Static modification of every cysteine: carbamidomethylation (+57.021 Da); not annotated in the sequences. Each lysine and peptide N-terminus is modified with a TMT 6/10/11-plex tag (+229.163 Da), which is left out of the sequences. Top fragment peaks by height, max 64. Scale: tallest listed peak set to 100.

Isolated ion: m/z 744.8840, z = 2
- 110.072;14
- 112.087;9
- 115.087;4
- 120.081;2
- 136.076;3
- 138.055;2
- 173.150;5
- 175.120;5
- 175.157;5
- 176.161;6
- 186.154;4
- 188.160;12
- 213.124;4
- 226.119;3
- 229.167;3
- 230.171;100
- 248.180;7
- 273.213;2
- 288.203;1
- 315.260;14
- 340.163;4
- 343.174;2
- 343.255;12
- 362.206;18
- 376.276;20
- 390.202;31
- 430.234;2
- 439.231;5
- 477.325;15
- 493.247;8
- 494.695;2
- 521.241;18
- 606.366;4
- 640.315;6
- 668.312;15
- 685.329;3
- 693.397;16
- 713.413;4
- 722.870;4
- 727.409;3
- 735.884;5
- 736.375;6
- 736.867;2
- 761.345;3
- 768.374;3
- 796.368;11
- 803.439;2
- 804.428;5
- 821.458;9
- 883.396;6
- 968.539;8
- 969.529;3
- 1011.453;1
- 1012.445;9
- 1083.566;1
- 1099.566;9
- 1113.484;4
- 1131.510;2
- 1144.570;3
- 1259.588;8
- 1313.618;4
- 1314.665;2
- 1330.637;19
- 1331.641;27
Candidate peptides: {"CMFQSETK": 0.99}
Modifications: only the fixed ones
Theoretical neutral mass: 1487.7518 Da
Precursor error: +1.1 ppm
Cleavages seen: 7 of 7
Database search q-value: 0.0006
From protein: Serotransferrin (TF, A0ABI7XZV6)
Protein positions: 649-656
Assigned peaks:
376.28	y1 +K
477.33	y2 +T
606.37	y3 +E
693.40	y4 +S
821.46	y5 +Q
1099.57	y7 +MF
390.20	b1 +C
521.24	b2 +M
668.31	b3 +F
796.37	b4 +Q
883.40	b5 +S
1012.45	b6 +E
1113.48	b7 +T
803.44	y5-H2O
804.43	y5-NH3
362.21	a1
493.25	a2
640.32	a3
768.37	a4
735.88	prec-H2O^2+
736.38	prec-NH3^2+
120.08	imm. F
230.17	whole tag

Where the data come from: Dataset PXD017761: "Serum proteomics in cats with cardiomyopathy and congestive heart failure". Organism of origin: Felis catus. Conditions of this sample: material: serum. Proteolysis was carried out with trypsin. These spectra were measured on Q Exactive.